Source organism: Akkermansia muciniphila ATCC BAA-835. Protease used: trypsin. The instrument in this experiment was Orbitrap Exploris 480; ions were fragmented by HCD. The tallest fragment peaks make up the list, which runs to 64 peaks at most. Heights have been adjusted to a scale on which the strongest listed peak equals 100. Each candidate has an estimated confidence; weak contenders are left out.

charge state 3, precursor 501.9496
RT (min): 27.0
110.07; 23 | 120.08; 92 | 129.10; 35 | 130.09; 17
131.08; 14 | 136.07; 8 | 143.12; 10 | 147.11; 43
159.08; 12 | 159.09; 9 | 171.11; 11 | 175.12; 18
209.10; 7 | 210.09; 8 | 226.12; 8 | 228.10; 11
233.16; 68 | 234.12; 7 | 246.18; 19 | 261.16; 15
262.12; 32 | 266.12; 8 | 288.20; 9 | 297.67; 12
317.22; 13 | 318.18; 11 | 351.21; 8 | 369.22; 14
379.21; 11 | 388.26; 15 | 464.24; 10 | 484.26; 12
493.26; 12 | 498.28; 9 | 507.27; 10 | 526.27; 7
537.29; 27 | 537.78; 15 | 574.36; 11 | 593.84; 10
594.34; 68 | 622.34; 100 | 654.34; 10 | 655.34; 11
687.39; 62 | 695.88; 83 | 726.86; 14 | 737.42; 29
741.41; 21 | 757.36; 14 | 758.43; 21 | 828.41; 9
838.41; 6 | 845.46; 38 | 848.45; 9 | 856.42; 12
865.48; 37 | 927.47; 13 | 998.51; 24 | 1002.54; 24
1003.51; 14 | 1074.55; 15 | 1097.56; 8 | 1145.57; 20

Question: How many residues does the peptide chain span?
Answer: Its length is 14 residues.

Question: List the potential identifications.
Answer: IFGLAHQYSVAAVK
Assignment confidence: secure
Other contenders: none

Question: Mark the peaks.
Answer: 622.34: y12++, 120.08: imm F, 695.88: y13++, 233.16: a2, 147.11: y1, 865.48: y8, 129.10: y1-H2O, 737.42: y7, 537.29: y10++, 1002.54: y9, 110.07: imm H, 246.18: y2, 130.09: y1-NH3, 261.16: b2, 388.26: y4, 317.22: y3, 493.26: y9-NH3++, 574.36: y6, 318.18: b3, 379.21: internal-GLAH, 171.11: internal-GL, 593.84: y11++, 143.12: internal-GL-CO, 848.45: y8-NH3, 136.07: imm Y, 266.12: internal-HQ, 209.10: internal-AH

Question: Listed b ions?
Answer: b2 and b3.

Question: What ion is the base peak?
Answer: You are looking at y12++ at m/z 622.34, which corresponds to the last 12 residues (GLAHQYSVAAVK), charge 2+.